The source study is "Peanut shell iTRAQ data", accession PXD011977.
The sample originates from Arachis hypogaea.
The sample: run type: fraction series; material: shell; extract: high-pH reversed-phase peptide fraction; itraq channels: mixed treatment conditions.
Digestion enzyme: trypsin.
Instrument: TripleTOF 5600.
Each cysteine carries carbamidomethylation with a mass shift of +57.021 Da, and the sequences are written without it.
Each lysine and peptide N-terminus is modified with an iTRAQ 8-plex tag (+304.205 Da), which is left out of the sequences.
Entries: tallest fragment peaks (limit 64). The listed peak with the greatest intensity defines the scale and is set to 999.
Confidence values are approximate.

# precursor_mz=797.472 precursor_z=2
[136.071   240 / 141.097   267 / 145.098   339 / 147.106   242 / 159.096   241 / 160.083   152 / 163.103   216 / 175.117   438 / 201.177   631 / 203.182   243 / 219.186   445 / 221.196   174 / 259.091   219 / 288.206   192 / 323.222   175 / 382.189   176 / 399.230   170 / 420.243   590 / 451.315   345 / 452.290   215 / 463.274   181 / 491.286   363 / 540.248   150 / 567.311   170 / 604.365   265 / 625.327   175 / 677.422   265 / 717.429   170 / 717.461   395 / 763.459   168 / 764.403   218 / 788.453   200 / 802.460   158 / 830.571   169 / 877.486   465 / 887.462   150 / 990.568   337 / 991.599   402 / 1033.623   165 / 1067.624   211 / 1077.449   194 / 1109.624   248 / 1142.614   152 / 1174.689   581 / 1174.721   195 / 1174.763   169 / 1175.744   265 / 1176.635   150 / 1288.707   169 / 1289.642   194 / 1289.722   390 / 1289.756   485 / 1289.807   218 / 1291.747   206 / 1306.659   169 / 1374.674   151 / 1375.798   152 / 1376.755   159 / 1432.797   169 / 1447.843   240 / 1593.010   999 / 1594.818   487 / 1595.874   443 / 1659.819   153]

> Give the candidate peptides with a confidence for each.
DAIILGYQLQR
Reliability: very high, 99%

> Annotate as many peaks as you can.
175.117 -> y_1, 399.230 -> y_3-NH3, 420.243 -> b_1, 463.274 -> a_2, 491.286 -> b_2, 604.365 -> b_3, 764.403 -> y_6, 788.453 -> p-H2O^2, 877.486 -> y_7, 990.568 -> y_8, 1174.689 -> y_10, 1291.747 -> b_9

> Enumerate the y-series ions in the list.
y1, y6, y7, y8 and y10.

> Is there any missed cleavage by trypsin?
There are none.

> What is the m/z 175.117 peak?
m/z 175.117 represents y_1, namely the last residue (R), charge 1+.

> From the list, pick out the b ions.
b1, b2, b3 and b9.